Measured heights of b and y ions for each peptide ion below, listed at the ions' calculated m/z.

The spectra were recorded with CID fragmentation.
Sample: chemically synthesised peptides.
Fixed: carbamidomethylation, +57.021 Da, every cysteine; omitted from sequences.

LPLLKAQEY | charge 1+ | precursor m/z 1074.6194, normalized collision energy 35
  m/z 311.124, y 1, id y2
  m/z 324.228, y 9, id b3
  m/z 437.312, y 13, id b4
  m/z 439.182, y 2, id y3
  m/z 510.219, y 2, id y4
  m/z 565.407, y 27, id b5
  m/z 636.444, y 35, id b6
  m/z 638.314, y 21, id y5
  m/z 751.398, y 26, id y6
  m/z 764.503, y 41, id b7
  m/z 864.483, y 8, id y7
  m/z 893.545, y 100, id b8
  m/z 961.535, y 7, id y8

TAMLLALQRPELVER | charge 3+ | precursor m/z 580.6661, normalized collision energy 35
  m/z 173.092, y 2, id b2
  m/z 175.119, y 1, id y1
  m/z 202.119, y 1, id y3^2+
  m/z 304.133, y 7, id b3
  m/z 304.162, y 7, id y2
  m/z 323.182, y 1, id y5^2+
  m/z 371.708, y 2, id y6^2+
  m/z 403.230, y 1, id y3
  m/z 417.217, y 10, id b4
  m/z 449.759, y 26, id y7^2+
  m/z 499.794, y 24, id b9^2+
  m/z 513.788, y 25, id y8^2+
  m/z 516.314, y 1, id y4
  m/z 530.301, y 11, id b5
  m/z 548.321, y 1, id b10^2+
  m/z 570.330, y 33, id y9^2+
  m/z 601.338, y 8, id b6
  m/z 605.849, y 39, id y10^2+
  m/z 612.842, y 1, id b11^2+
  m/z 645.357, y 1, id y5
  m/z 662.391, y 67, id y11^2+
  m/z 669.384, y 2, id b12^2+
  m/z 714.422, y 7, id b7
  m/z 718.918, y 44, id b13^2+
  m/z 718.933, y 44, id y12^2+
  m/z 742.409, y 25, id y6
  m/z 784.453, y 100, id y13^2+
  m/z 819.972, y 3, id y14^2+
  m/z 842.480, y 6, id b8
  m/z 898.510, y 1, id y7
  m/z 998.582, y 1, id b9
  m/z 1337.761, y 1, id b12

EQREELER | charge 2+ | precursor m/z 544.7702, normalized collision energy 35
  m/z 175.119, y 32, id y1
  m/z 258.108, y 9, id b2
  m/z 304.162, y 9, id y2
  m/z 336.651, y 5, id b5^2+
  m/z 414.210, y 8, id b3
  m/z 416.220, y 8, id y6^2+
  m/z 417.246, y 20, id y3
  m/z 480.249, y 100, id y7^2+
  m/z 672.295, y 12, id b5
  m/z 675.331, y 13, id y5
  m/z 785.379, y 20, id b6
  m/z 914.421, y 27, id b7
  m/z 959.490, y 4, id y7

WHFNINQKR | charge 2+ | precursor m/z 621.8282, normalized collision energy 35
  m/z 175.119, y 1, id y1
  m/z 273.161, y 1, id y4^2+
  m/z 293.132, y 1, id b4^2+
  m/z 303.214, y 2, id y2
  m/z 324.146, y 45, id b2
  m/z 349.674, y 1, id b5^2+
  m/z 431.272, y 3, id y3
  m/z 460.259, y 5, id y7^2+
  m/z 470.725, y 2, id b7^2+
  m/z 471.214, y 14, id b3
  m/z 528.789, y 43, id y8^2+
  m/z 545.315, y 14, id y4
  m/z 585.257, y 6, id b4
  m/z 658.399, y 7, id y5
  m/z 698.341, y 6, id b5
  m/z 772.442, y 26, id y6
  m/z 812.384, y 2, id b6
  m/z 919.511, y 100, id y7
  m/z 940.442, y 3, id b7
  m/z 1056.570, y 1, id y8
  m/z 1068.537, y 7, id b8

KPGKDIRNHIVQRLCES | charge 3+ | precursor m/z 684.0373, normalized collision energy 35
  m/z 226.155, y 3, id b2
  m/z 235.092, y 1, id y2
  m/z 283.176, y 3, id b3
  m/z 320.195, y 1, id b6^2+
  m/z 395.123, y 3, id y3
  m/z 398.245, y 3, id b7^2+
  m/z 411.271, y 3, id b4
  m/z 446.221, y 3, id y7^2+
  m/z 455.267, y 2, id b8^2+
  m/z 502.763, y 3, id y8^2+
  m/z 508.207, y 14, id y4
  m/z 523.796, y 6, id b9^2+
  m/z 526.298, y 18, id b5
  m/z 571.293, y 6, id y9^2+
  m/z 580.338, y 10, id b10^2+
  m/z 628.314, y 7, id y10^2+
  m/z 629.873, y 52, id b11^2+
  m/z 639.382, y 17, id b6
  m/z 664.308, y 15, id y5
  m/z 706.365, y 4, id y11^2+
  m/z 762.907, y 98, id y12^2+
  m/z 771.952, y 4, id b13^2+
  m/z 792.367, y 5, id y6
  m/z 795.484, y 4, id b7
  m/z 820.420, y 13, id y13^2+
  m/z 828.494, y 5, id b14^2+
  m/z 884.468, y 7, id y14^2+
  m/z 891.435, y 12, id y7
  m/z 908.510, y 12, id b15^2+
  m/z 909.526, y 10, id b8
  m/z 961.505, y 100, id y16^2+
  m/z 1004.519, y 3, id y8
  m/z 1046.585, y 2, id b9
  m/z 1141.578, y 1, id y9
  m/z 1159.669, y 1, id b10
  m/z 1255.621, y 1, id y10
  m/z 1411.722, y 1, id y11

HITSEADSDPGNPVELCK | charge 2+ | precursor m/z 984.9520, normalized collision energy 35
  m/z 307.143, y 2, id y2
  m/z 352.198, y 1, id b3
  m/z 420.228, y 3, id y3
  m/z 439.230, y 2, id b4
  m/z 507.258, y 1, id y9^2+
  m/z 527.228, y 1, id b10^2+
  m/z 549.270, y 4, id y4
  m/z 568.273, y 4, id b5
  m/z 608.287, y 1, id y11^2+
  m/z 639.310, y 5, id b6
  m/z 648.339, y 1, id y5
  m/z 661.286, y 1, id b13^2+
  m/z 701.319, y 1, id y13^2+
  m/z 710.821, y 2, id b14^2+
  m/z 745.391, y 23, id y6
  m/z 754.337, y 16, id b7
  m/z 775.342, y 2, id b15^2+
  m/z 809.357, y 1, id y15^2+
  m/z 841.369, y 5, id b8
  m/z 859.434, y 3, id y7
  m/z 911.899, y 3, id b17^2+
  m/z 916.423, y 3, id y17^2+
  m/z 916.456, y 3, id y8
  m/z 956.396, y 78, id b9
  m/z 1013.508, y 100, id y9
  m/z 1053.448, y 1, id b10
  m/z 1110.470, y 4, id b11
  m/z 1128.535, y 7, id y10
  m/z 1215.567, y 16, id y11
  m/z 1224.513, y 17, id b12
  m/z 1321.566, y 1, id b13
  m/z 1330.594, y 8, id y12
  m/z 1401.631, y 8, id y13
  m/z 1420.634, y 5, id b14
  m/z 1530.674, y 1, id y14
  m/z 1549.677, y 6, id b15
  m/z 1617.706, y 4, id y15
  m/z 1662.761, y 5, id b16
  m/z 1718.754, y 20, id y16
  m/z 1822.791, y 1, id b17
  m/z 1831.838, y 1, id y17

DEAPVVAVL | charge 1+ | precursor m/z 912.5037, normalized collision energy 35
  m/z 316.114, y 1, id b3
  m/z 401.276, y 1, id y4
  m/z 413.167, y 1, id b4
  m/z 500.344, y 1, id y5
  m/z 512.235, y 3, id b5
  m/z 597.397, y 11, id y6
  m/z 611.304, y 14, id b6
  m/z 668.434, y 4, id y7
  m/z 682.341, y 30, id b7
  m/z 781.409, y 100, id b8

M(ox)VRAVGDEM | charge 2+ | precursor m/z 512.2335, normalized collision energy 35
  m/z 150.058, y 9, id y1
  m/z 247.111, y 3, id b2
  m/z 279.101, y 10, id y2
  m/z 287.163, y 1, id b5^2+
  m/z 373.187, y 19, id b7^2+
  m/z 389.182, y 17, id y7^2+
  m/z 394.128, y 5, id y3
  m/z 403.212, y 10, id b3
  m/z 437.708, y 100, id b8^2+
  m/z 438.716, y 29, id y8^2+
  m/z 451.149, y 19, id y4
  m/z 474.249, y 14, id b4
  m/z 550.218, y 10, id y5
  m/z 573.318, y 64, id b5
  m/z 621.255, y 7, id y6
  m/z 630.339, y 11, id b6
  m/z 745.366, y 41, id b7
  m/z 777.356, y 15, id y7
  m/z 874.409, y 73, id b8
  m/z 876.424, y 2, id y8

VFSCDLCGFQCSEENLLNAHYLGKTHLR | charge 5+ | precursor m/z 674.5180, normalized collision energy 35
  m/z 213.135, y 1, id y3^2+
  m/z 247.144, y 3, id b2
  m/z 263.658, y 1, id y4^2+
  m/z 275.508, y 1, id y7^3+
  m/z 288.203, y 1, id y2
  m/z 329.863, y 1, id y8^3+
  m/z 334.176, y 2, id b3
  m/z 356.217, y 1, id y6^2+
  m/z 375.549, y 1, id y9^3+
  m/z 399.228, y 1, id y10^3+
  m/z 437.242, y 2, id y11^3+
  m/z 474.937, y 3, id y12^3+
  m/z 494.207, y 5, id b4
  m/z 494.290, y 5, id y8^2+
  m/z 526.310, y 1, id y4
  m/z 550.646, y 4, id y14^3+
  m/z 562.820, y 2, id y9^2+
  m/z 593.660, y 6, id y15^3+
  m/z 598.338, y 1, id y10^2+
  m/z 609.234, y 14, id b5
  m/z 636.674, y 16, id y16^3+
  m/z 655.360, y 9, id y11^2+
  m/z 665.685, y 43, id y17^3+
  m/z 711.426, y 1, id y6
  m/z 711.902, y 5, id y12^2+
  m/z 722.318, y 17, id b6
  m/z 761.715, y 100, id y19^3+
  m/z 768.444, y 2, id y13^2+
  m/z 810.738, y 14, id y20^3+
  m/z 824.510, y 14, id y7
  m/z 825.465, y 3, id y14^2+
  m/z 882.348, y 12, id b7
  m/z 883.088, y 49, id y22^3+
  m/z 889.987, y 2, id y15^2+
  m/z 939.370, y 19, id b8
  m/z 948.424, y 1, id b24^3+
  m/z 959.125, y 1, id y24^3+
  m/z 987.573, y 1, id y8
  m/z 998.024, y 1, id y17^2+
  m/z 1041.479, y 1, id y26^3+
  m/z 1065.488, y 1, id b27^3+
  m/z 1078.039, y 1, id y18^2+
  m/z 1086.438, y 6, id b9
  m/z 1090.502, y 1, id y27^3+
  m/z 1142.069, y 1, id y19^2+
  m/z 1214.497, y 3, id b10
  m/z 1215.603, y 2, id y20^2+
  m/z 1374.528, y 1, id b11

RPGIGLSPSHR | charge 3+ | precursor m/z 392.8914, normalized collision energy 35
  m/z 127.584, y 1, id b2^2+
  m/z 156.593, y 1, id y2^2+
  m/z 175.119, y 6, id y1
  m/z 200.109, y 2, id y3^2+
  m/z 212.637, y 1, id b4^2+
  m/z 254.161, y 7, id b2
  m/z 292.151, y 1, id y5^2+
  m/z 297.690, y 17, id b6^2+
  m/z 311.183, y 2, id b3
  m/z 312.178, y 7, id y2
  m/z 341.206, y 2, id b7^2+
  m/z 348.693, y 3, id y6^2+
  m/z 399.210, y 17, id y3
  m/z 424.267, y 9, id b4
  m/z 433.248, y 1, id b9^2+
  m/z 433.746, y 1, id y8^2+
  m/z 462.257, y 1, id y9^2+
  m/z 481.288, y 29, id b5
  m/z 496.263, y 100, id y4
  m/z 501.778, y 9, id b10^2+
  m/z 510.783, y 2, id y10^2+
  m/z 583.295, y 21, id y5
  m/z 594.372, y 40, id b6
  m/z 681.404, y 31, id b7
  m/z 696.379, y 1, id y6
  m/z 753.400, y 1, id y7
  m/z 778.457, y 1, id b8
  m/z 865.489, y 1, id b9
  m/z 866.484, y 1, id y8
  m/z 1002.548, y 1, id b10

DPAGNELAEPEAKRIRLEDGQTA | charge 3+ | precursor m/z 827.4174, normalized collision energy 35
  m/z 284.124, y 5, id b3
  m/z 319.161, y 1, id y3
  m/z 341.146, y 6, id b4
  m/z 376.183, y 1, id y4
  m/z 445.222, y 1, id y8^2+
  m/z 455.188, y 4, id b5
  m/z 491.210, y 1, id y5
  m/z 501.764, y 1, id y9^2+
  m/z 579.815, y 1, id y10^2+
  m/z 584.231, y 11, id b6
  m/z 620.252, y 1, id y6
  m/z 679.381, y 8, id y12^2+
  m/z 697.315, y 12, id b7
  m/z 733.336, y 11, id y7
  m/z 743.902, y 1, id y13^2+
  m/z 768.352, y 6, id b8
  m/z 792.429, y 39, id y14^2+
  m/z 796.407, y 4, id b15^2+
  m/z 856.950, y 31, id y15^2+
  m/z 874.458, y 2, id b16^2+
  m/z 889.437, y 1, id y8
  m/z 892.469, y 71, id y16^2+
  m/z 897.395, y 7, id b9
  m/z 931.000, y 1, id b17^2+
  m/z 949.010, y 68, id y17^2+
  m/z 994.448, y 1, id b10
  m/z 995.521, y 11, id b18^2+
  m/z 1002.521, y 1, id y9
  m/z 1013.532, y 41, id y18^2+
  m/z 1053.035, y 23, id b19^2+
  m/z 1070.553, y 41, id y19^2+
  m/z 1081.545, y 1, id b20^2+
  m/z 1099.064, y 100, id y20^2+
  m/z 1123.490, y 1, id b11
  m/z 1134.583, y 33, id y21^2+
  m/z 1145.575, y 6, id b21^2+
  m/z 1158.623, y 1, id y10
  m/z 1183.109, y 1, id y22^2+
  m/z 1194.527, y 1, id b12
  m/z 1286.718, y 1, id y11
  m/z 1357.755, y 1, id y12
  m/z 1583.850, y 1, id y14
  m/z 1591.807, y 1, id b15

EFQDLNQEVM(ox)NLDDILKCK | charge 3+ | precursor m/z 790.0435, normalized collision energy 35
  m/z 274.665, y 1, id y4^2+
  m/z 277.118, y 1, id b2
  m/z 307.143, y 1, id y2
  m/z 331.207, y 1, id y5^2+
  m/z 388.720, y 2, id y6^2+
  m/z 405.177, y 1, id b3
  m/z 435.238, y 1, id y3
  m/z 446.234, y 1, id y7^2+
  m/z 520.204, y 1, id b4
  m/z 548.323, y 1, id y4
  m/z 559.797, y 4, id y9^2+
  m/z 633.288, y 7, id b5
  m/z 633.315, y 7, id y10^2+
  m/z 661.407, y 1, id y5
  m/z 682.849, y 7, id y11^2+
  m/z 747.331, y 20, id b6
  m/z 747.371, y 20, id y12^2+
  m/z 776.433, y 1, id y6
  m/z 811.400, y 19, id y13^2+
  m/z 868.421, y 100, id y14^2+
  m/z 875.389, y 1, id b7
  m/z 891.460, y 1, id y7
  m/z 924.963, y 26, id y15^2+
  m/z 982.477, y 63, id y16^2+
  m/z 1004.432, y 1, id b8
  m/z 1004.544, y 1, id y8
  m/z 1031.494, y 1, id b17^2+
  m/z 1046.506, y 20, id y17^2+
  m/z 1103.500, y 1, id b9
  m/z 1111.509, y 1, id b18^2+
  m/z 1118.587, y 1, id y9
  m/z 1120.040, y 1, id y18^2+
  m/z 1250.536, y 1, id b10
  m/z 1265.623, y 1, id y10
  m/z 1364.579, y 1, id b11
  m/z 1364.691, y 1, id y11
  m/z 1493.734, y 1, id y12
  m/z 1592.690, y 1, id b13
  m/z 1621.792, y 1, id y13
  m/z 1707.717, y 1, id b14

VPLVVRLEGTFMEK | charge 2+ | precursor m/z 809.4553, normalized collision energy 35
  m/z 276.155, y 7, id y2
  m/z 310.213, y 5, id b3
  m/z 389.271, y 3, id b7^2+
  m/z 407.196, y 10, id y3
  m/z 409.281, y 7, id b4
  m/z 421.192, y 3, id y7^2+
  m/z 482.303, y 4, id b9^2+
  m/z 508.349, y 8, id b5
  m/z 554.264, y 13, id y4
  m/z 605.318, y 6, id y10^2+
  m/z 606.361, y 11, id b11^2+
  m/z 655.312, y 11, id y5
  m/z 664.450, y 21, id b6
  m/z 671.881, y 9, id b12^2+
  m/z 711.395, y 10, id y12^2+
  m/z 712.333, y 30, id y6
  m/z 736.403, y 25, id b13^2+
  m/z 759.921, y 77, id y13^2+
  m/z 777.535, y 100, id b7
  m/z 841.376, y 7, id y7
  m/z 906.577, y 35, id b8
  m/z 954.460, y 17, id y8
  m/z 963.599, y 17, id b9
  m/z 1064.646, y 27, id b10
  m/z 1110.561, y 9, id y9
  m/z 1209.630, y 14, id y10
  m/z 1211.715, y 22, id b11
  m/z 1308.698, y 8, id y11
  m/z 1342.755, y 21, id b12
  m/z 1421.782, y 4, id y12
  m/z 1471.798, y 45, id b13
  m/z 1518.835, y 1, id y13